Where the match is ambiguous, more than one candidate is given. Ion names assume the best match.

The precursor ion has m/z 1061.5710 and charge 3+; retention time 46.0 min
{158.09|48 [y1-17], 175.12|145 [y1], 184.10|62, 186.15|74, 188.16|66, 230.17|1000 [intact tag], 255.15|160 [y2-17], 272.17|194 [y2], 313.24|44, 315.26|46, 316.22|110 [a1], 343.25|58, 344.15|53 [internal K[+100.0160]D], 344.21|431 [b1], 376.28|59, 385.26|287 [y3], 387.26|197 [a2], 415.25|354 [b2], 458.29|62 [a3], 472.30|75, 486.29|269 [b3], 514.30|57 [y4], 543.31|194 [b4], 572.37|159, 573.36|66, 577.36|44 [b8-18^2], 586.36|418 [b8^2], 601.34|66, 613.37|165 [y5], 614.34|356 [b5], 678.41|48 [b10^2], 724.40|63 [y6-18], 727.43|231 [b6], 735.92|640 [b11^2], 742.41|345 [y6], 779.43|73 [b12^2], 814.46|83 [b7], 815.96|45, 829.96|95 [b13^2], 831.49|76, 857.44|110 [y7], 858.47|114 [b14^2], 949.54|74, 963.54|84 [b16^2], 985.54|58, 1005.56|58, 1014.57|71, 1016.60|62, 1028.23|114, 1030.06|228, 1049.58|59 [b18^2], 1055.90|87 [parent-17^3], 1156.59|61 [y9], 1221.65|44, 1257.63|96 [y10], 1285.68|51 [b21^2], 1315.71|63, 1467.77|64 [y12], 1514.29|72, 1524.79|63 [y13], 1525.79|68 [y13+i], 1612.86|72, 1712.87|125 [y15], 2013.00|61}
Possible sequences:
  [+229.1629]-NAAGAISK[+229.1629]PSDSTGPITAK[+100.0160]DEVELPR, 90%
Modified residues: a TMT 6/10/11-plex tag on the N-terminus, a TMT 6/10/11-plex tag on K8 and succinylation on K19; Formula: C131[13C]8H230N34[15N]2O48; Precursor error: +1.2 ppm; Intensity explained: 79%; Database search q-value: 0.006; Protein's organism: Mus musculus; Precursor neutral mass: 3181.691 Da; Order taken from the database: P9-S10, P15-I16

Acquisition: Sample source (organism): Mus musculus. Conditions of this sample: strain: C57BL/6 background; material: tibialis anterior muscle; health: mixed: healthy and Duchenne muscular dystrophy models; time: 16 weeks of age; multiplexed genotypes: wild type, mdx, mdx52 (3 mice each); fraction: IEF fraction 32. Enzyme: trypsin. The spectra come from Q Exactive, and fragmentation was by HCD.